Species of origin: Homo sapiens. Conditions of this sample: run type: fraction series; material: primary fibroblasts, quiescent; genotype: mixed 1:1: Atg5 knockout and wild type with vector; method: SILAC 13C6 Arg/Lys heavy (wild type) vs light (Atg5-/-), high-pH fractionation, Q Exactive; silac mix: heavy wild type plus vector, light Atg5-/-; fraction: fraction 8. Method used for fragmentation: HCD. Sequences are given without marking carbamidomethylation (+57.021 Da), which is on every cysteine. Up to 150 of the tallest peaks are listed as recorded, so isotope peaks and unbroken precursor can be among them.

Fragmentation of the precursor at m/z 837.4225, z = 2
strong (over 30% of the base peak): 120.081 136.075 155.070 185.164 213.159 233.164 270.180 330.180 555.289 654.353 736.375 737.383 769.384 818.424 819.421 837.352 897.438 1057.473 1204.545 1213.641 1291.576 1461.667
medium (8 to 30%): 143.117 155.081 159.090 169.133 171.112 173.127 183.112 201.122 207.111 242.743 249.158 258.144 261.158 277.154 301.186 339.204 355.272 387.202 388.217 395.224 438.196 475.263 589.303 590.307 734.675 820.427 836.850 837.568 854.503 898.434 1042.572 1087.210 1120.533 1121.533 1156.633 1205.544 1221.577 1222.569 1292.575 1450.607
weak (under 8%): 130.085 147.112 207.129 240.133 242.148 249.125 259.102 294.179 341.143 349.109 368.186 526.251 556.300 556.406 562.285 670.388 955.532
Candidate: LVGLSFCGADVGGFFK
Confidence: secure, 99%
Elemental formula: C78H116N18O21S | Calculated mass: 1672.8283 Da | Precursor error: +1.3 ppm | Cleavages seen: 11 of 15 | Measured neutral mass: 1672.830 Da
Ion assignments: 147.112 = y1, 294.179 = y2, 555.289 = y5, 654.353 = y6, 769.384 = y7, 897.438 = y9, 1057.473 = y10, 1204.545 = y11, 1291.576 = y12, 1461.667 = y14, 213.159 = b2, 270.180 = b3, 130.085 = y1-NH3, 277.154 = y2-NH3, 185.164 = a2, 143.117 = int GL-CO, 171.112 = int GL, 173.127 = int LS-CO, 183.112 = int LS-H2O, 201.122 = int LS, 240.133 = int GLS-H2O, 258.144 = int GLS, 120.081 = imm(F), 898.434 = y9 iso1, 1205.544 = y11 iso1, 1292.575 = y12 iso1